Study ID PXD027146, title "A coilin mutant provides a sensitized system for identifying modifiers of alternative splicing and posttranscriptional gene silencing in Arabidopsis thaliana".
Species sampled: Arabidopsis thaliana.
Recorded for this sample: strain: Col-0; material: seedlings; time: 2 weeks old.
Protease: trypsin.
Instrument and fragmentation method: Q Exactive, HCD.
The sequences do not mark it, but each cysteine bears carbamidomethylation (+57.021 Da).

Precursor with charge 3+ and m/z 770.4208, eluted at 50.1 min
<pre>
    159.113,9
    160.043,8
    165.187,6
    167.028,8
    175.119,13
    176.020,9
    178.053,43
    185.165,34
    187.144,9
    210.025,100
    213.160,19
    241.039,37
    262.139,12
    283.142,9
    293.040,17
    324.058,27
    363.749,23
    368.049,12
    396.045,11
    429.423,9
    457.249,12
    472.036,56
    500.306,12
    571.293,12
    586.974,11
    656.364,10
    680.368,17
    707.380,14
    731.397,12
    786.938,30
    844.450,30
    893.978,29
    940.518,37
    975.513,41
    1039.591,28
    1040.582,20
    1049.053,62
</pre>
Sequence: IVFYVDNVPIRVYKNNEAR
ID confidence: high
Mods: none
Formula: C106H165N29O29
Precursor mass error: +3.4 ppm
Matched intensity: 32%
Backbone bonds with an ion: 7 of 18
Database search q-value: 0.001
Neutral mass: 2308.241 Da
Stretches of unproven order: I1-V2, N7-V8, P9-A18
Assigned peaks: {"175.119": "y(1)", "680.368": "y(11)(2+)", "786.938": "y(13)(2+)", "844.450": "y(14)(2+)", "893.978": "y(15)(2+)", "975.513": "y(16)(2+)", "1049.053": "y(17)(2+)", "213.160": "b(2)", "185.165": "a(2)"}